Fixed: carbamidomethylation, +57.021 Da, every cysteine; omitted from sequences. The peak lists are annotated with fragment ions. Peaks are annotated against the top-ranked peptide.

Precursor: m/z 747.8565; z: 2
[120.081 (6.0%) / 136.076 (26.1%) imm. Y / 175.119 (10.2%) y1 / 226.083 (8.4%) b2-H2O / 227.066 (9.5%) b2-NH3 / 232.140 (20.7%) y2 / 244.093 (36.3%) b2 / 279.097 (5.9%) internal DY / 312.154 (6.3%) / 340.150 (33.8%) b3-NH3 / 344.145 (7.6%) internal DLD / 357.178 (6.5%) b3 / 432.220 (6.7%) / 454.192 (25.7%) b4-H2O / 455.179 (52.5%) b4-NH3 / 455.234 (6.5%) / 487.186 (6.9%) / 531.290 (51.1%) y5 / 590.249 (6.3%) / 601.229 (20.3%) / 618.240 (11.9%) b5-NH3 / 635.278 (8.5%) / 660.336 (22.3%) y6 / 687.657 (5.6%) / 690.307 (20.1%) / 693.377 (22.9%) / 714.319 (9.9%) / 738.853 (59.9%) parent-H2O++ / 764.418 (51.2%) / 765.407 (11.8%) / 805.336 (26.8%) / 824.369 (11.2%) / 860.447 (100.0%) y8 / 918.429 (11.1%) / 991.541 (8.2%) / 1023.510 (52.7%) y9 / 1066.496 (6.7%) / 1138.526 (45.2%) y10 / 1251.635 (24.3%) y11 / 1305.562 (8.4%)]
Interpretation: QDLDYLSEGLEGR
Certainty: 0.99
Chemical formula: C63H99N17O25
Protein match: Oxidative stress-induced growth inhibitor 1 (OSGIN1, Q9UJX0)
Organism: Homo sapiens
Measured neutral mass: 1493.698 Da
Stretches of unproven order: Q1-D2, L6-S7, G9-E11

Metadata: Sample origin: Homo sapiens. Precursor fragmentation: HCD.